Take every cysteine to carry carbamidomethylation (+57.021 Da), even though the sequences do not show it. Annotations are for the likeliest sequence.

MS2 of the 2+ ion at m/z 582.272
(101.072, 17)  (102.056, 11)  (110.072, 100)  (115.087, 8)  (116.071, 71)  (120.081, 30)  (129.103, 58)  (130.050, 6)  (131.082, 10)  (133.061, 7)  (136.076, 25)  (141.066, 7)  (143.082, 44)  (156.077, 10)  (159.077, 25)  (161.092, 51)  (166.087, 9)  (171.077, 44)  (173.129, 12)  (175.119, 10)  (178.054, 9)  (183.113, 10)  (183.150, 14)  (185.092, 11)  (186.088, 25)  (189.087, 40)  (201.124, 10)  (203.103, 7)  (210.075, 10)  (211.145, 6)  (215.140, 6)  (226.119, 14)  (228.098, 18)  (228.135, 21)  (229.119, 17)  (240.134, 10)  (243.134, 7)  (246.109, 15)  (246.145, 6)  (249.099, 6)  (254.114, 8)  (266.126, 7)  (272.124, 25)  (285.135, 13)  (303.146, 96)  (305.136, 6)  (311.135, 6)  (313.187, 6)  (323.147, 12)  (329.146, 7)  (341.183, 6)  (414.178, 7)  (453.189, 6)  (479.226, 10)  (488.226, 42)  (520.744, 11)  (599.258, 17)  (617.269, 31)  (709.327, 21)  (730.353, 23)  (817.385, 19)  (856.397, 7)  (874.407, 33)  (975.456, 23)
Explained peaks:
y1 166.09
y2 303.15
y4 488.23
y5 617.27
y6 730.35
y7 817.39
y8 874.41
y9 975.46
b2 189.09
y2-H2O 285.14
y3-NH3 414.18
y5-H2O 599.26
y8-H2O 856.40
y9-H2O++ 479.23
b2-H2O 171.08
b3-H2O 272.12
b4-H2O 329.15
a2 161.09
int TG-CO 131.08
int TG-H2O 141.07
int TG 159.08
int SL-CO 173.13
int SL-H2O 183.11
int TT-H2O 185.09
int GQ 186.09
int SL 201.12
int TT 203.10
int LE-CO 215.14
int TGS-H2O 228.10
int LE 243.13
int TGS 246.11
int QH 266.13
int GQH 323.15
immonium Q 101.07
immonium E 102.06
immonium H 110.07
immonium F 120.08
Sequence: STTGSLEGQHF
Confidence in the match: confident
Modifications: none; Formula: C49H74N14O19; Theoretical neutral mass: 1162.5255 Da; Share of listed intensity explained: 66%; Bond coverage: 8 of 10; Peptide ends: one end was not made by the enzyme

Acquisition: Taxonomy: Macrostomum lignano. The study identifies the proteins behind temporary adhesion in the flatworm Macrostomum lignano. Adhesive footprints from intact and tail-amputated worms, deglycosylated tail tissue, and lectin PNA pull-downs with blocked-lectin controls were analysed by LC-MS/MS after digestion with different proteases. The sample: strain: DV1; material: tail tissue; extract: deglycosylated. Cleaved with Lys-N. The fragmentation method was HCD, and the measurements were made on Q Exactive.